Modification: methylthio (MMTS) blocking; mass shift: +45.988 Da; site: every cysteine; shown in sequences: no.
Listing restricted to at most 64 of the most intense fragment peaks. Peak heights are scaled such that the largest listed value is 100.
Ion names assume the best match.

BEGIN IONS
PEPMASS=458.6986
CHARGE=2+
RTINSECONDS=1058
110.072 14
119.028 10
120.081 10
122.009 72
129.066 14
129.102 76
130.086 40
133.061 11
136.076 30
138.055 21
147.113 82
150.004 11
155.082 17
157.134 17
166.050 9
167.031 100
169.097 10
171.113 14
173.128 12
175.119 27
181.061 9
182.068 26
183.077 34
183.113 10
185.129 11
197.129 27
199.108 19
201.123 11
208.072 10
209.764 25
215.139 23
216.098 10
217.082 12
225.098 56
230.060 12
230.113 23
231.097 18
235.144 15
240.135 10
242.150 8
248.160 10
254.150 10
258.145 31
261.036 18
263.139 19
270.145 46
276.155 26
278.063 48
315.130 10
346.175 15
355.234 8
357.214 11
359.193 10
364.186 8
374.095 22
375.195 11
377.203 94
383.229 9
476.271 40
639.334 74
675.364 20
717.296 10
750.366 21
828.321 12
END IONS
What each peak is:
  122.009 a1
  129.102 y1-H2O
  130.086 y1-NH3
  136.076 imm(Y)
  147.113 y1
  258.145 y2-H2O
  261.036 b2-NH3
  276.155 y2
  278.063 b2
  346.175 int. YVT-H2O
  359.193 y3-H2O
  364.186 int. YVT
  375.195 y6-H2O^2
  377.203 y3
  476.271 y4
  639.334 y5
  750.366 y6-NH3
Peptide call: CQYVTEK
Confidence in the match: confident
Formula: C38H61N9O13S2
Explained intensity: 45%
Cleavages seen: 5 of 6
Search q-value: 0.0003
Neutral mass: 915.383 Da
Residues whose order the peaks leave open: C1-Q2

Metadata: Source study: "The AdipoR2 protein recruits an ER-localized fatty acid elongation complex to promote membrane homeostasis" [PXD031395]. The study covers Caenorhabditis elegans and Homo sapiens. Sample conditions: strain: HEK293; material: cells; genotype: HA::AdipoR2 stable expression; extract: anti-HA immunoprecipitate; method: Q Exactive HF, HCD. The proteins had been digested by trypsin. The data were collected using HCD fragmentation.